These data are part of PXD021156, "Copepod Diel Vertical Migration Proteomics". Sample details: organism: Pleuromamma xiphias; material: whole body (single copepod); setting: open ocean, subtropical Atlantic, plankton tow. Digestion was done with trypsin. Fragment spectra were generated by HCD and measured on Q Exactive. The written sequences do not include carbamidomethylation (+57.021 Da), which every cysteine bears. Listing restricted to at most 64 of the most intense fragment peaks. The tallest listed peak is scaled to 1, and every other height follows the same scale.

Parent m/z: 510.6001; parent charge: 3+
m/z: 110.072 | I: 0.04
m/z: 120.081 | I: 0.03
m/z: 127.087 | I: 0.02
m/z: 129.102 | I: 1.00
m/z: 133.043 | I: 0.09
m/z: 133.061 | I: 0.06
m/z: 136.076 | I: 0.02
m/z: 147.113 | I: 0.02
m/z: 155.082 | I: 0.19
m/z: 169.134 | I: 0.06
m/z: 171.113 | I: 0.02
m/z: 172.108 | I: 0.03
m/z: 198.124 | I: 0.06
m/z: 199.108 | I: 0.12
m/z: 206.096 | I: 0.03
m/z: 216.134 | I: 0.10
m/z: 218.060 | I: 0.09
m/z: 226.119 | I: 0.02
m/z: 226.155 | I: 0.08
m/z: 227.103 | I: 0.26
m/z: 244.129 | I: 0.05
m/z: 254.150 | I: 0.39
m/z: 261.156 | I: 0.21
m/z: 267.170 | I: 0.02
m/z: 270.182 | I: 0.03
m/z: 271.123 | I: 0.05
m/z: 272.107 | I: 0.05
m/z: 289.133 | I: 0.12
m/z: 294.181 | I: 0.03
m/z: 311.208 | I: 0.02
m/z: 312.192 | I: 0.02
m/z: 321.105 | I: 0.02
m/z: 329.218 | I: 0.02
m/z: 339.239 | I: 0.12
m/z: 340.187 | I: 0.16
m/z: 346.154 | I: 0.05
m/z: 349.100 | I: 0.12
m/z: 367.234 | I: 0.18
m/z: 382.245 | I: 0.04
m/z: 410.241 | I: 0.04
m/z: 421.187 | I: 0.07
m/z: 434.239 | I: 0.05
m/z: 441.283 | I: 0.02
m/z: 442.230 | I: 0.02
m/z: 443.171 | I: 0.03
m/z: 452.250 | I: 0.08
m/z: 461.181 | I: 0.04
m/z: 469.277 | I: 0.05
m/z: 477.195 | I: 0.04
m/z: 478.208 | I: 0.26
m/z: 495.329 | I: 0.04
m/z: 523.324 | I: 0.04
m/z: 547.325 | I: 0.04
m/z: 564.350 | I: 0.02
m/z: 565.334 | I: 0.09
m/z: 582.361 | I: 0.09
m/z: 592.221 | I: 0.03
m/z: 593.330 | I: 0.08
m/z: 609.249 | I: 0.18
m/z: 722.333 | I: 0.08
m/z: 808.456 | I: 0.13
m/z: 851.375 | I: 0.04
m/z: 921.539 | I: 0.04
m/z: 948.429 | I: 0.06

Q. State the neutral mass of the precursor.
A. Mass (neutral) 1528.778 Da, computed as (m/z − 1.00728) × 3.

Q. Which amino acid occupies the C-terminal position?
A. N = asparagine.

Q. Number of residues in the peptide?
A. Its length is 14 residues.

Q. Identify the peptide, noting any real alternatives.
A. SKPGVLPELMGCKN
Certainty: 98%
Alternatives: none close

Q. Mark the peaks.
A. immonium C(cam) 133.043, y1 133.061, b2-H2O 198.124, b2-NH3 199.108, b2 216.134, y2-NH3 244.129, int PGV 254.150, y2 261.156, int GVL 270.182, int LPE 340.187, int GCK 346.154, int MGC 349.100, int PGVL 367.234, int KPGV 382.245, y3 421.187, a5 441.283, b5-NH3 452.250, y4-NH3 461.181, b5 469.277, int MGCK 477.195, y4 478.208, b6-H2O 564.350, b6-NH3 565.334, b6 582.361, y5-NH3 592.221, int PGVLPE 593.330, y5 609.249, y6 722.333, b8 808.456, y7 851.375, b9 921.539, y8 948.429

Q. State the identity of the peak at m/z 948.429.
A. The ion y8 gives the peak at m/z 948.429; it corresponds to the last 8 residues (PELMGCKN), charge 1+.

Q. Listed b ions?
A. b2, b5, b6, b8 and b9.